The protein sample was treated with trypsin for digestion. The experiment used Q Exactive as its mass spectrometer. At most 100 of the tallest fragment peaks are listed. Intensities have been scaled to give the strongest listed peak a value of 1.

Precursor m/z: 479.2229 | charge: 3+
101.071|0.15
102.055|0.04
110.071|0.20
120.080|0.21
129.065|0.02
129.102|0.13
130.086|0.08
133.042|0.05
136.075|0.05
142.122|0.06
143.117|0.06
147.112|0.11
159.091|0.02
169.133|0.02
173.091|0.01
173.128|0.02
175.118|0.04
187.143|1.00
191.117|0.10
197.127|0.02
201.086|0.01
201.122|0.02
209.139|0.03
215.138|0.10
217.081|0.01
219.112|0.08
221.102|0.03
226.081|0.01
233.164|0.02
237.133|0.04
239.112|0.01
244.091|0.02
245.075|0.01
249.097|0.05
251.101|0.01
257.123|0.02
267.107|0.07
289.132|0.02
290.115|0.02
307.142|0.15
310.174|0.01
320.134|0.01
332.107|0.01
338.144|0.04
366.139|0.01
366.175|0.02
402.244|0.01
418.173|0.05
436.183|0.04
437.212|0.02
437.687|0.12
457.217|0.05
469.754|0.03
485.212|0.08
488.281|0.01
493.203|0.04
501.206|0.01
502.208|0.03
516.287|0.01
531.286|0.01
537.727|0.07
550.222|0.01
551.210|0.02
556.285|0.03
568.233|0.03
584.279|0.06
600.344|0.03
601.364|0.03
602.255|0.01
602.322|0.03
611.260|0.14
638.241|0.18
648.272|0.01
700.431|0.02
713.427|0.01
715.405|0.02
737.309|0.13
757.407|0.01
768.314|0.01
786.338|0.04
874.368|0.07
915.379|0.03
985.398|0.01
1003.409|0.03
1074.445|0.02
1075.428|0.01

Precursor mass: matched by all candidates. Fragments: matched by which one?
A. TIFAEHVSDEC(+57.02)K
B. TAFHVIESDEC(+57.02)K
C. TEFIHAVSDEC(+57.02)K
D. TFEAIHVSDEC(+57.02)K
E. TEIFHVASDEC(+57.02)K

A (TIFAEHVSDEC(+57.02)K). Matched b and y ions per candidate: 14 for A, 8 for B, 6 for C, 8 for D and 5 for E.

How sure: firm, 99%
Labelled peaks: immonium E = 102.055, immonium H = 110.071, immonium F = 120.080, y1-H2O = 129.102, y1-NH3 = 130.086, immonium C(cam) = 133.042, y1 = 147.112, int AE-CO = 173.091, a2 = 187.143, int FA-CO = 191.117, b2-H2O = 197.127, int AE = 201.086, int HV-CO = 209.139, b2 = 215.138, int DE-CO = 217.081, int FA = 219.112, int HV = 237.133, int EH-CO = 239.112, int DE = 245.075, int EH-H2O = 249.097, int EH = 267.107, y2-H2O = 289.132, y2-NH3 = 290.115, y2 = 307.142, int AEH-H2O = 320.134, int SDE = 332.107, int AEH = 338.144, int EHV = 366.175, y3-H2O = 418.173, y3 = 436.183, int AEHV = 437.212, y7++ = 437.687, int FAEH = 485.212, y8-H2O++ = 493.203, y8++ = 502.208, y9++ = 537.727, y4 = 551.210, y10-H2O++ = 602.255, y10++ = 611.260, y5 = 638.241, y6 = 737.309, y7 = 874.368, y8-H2O = 985.398, y8 = 1003.409, y9 = 1074.445